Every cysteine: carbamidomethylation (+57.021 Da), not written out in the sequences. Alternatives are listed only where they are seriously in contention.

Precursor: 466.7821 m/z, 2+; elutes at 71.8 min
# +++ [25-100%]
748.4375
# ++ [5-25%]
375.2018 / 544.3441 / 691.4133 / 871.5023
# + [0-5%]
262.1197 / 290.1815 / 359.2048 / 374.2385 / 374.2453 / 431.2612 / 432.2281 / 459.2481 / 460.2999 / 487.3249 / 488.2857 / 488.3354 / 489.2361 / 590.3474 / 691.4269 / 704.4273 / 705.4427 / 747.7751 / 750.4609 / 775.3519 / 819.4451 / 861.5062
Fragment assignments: 374.2385 (y4) | 487.3249 (y5 +L) | 544.3441 (y6 +G) | 691.4133 (y7 +F) | 748.4375 (y8 +G) | 861.5062 (y9 +I) | 431.2612 (y9++) | 262.1197 (internal-GFG) | 375.2018 (internal-IGFG)
Putative peptide: AIGFGLLGGK (high, 99%)
Calculated monoisotopic mass: 931.5491 Da
Error: +0.6 ppm
Bonds covered: 6 of 9
Peptide ends: one end was not made by the enzyme
Stretches of unproven order: L7-K10

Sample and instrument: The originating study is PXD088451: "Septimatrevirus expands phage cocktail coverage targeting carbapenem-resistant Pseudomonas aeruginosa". Digestion enzyme: trypsin. Instrument for these spectra: timsTOF HT.